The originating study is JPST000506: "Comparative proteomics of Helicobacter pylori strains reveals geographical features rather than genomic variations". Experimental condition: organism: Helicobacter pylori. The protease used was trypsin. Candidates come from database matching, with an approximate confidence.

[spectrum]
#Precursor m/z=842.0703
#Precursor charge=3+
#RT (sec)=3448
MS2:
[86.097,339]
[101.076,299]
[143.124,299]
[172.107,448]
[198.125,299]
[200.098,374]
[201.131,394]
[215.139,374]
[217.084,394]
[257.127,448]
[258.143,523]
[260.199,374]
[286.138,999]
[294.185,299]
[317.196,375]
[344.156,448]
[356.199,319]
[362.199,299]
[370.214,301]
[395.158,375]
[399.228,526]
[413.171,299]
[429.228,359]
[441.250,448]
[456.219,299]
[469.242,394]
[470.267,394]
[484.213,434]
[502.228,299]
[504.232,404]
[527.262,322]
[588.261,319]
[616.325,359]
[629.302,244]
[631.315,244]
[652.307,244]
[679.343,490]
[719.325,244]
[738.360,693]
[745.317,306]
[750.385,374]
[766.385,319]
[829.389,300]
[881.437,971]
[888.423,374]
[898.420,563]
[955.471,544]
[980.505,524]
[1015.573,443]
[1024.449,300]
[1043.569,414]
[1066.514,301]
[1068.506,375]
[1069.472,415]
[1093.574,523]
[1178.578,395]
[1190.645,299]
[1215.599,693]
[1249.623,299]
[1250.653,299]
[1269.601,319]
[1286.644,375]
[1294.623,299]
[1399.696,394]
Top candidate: (cam)-AAGSSLSGQAIC(cam)DGVLVMATHFFK, uncertain
Precursor neutral mass: 2523.189 Da
Ion assignments: {"881.437": "y(7)", "980.505": "y(8)", "258.143": "internal LSG", "1093.574": "y(9)", "679.343": "y(5)", "172.107": "a(2)", "257.127": "b(3)", "344.156": "b(4)", "441.250": "y(3)", "750.385": "y(6)", "616.325": "y(11)-H2O^2+", "86.097": "Imm-L/I", "294.185": "y(2)", "413.171": "b(5)-H2O", "631.315": "b(7)"}